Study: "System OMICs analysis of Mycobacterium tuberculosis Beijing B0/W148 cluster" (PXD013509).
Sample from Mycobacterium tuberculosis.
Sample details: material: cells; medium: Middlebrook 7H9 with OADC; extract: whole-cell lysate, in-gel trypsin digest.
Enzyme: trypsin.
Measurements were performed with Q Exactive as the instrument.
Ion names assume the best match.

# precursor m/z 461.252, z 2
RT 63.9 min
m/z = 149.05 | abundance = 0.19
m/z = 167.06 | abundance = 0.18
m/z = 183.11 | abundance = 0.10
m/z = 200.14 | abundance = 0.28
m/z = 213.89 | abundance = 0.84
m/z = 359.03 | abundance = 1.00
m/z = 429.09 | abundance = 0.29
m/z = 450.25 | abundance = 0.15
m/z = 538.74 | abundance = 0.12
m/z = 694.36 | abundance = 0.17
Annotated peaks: 450.25 is y4, 694.36 is y6, 200.14 is a2
Sequence: NLMLFAGR
Reliability: very likely
Runners-up: none close
Modifications: none; Chemical formula: C41H68N12O10S; Share of listed intensity explained: 18%; Protein: Ribose-phosphate pyrophosphokinase (prs, P9WKE3); Protein positions: 11-18; Neutral mass: 920.489 Da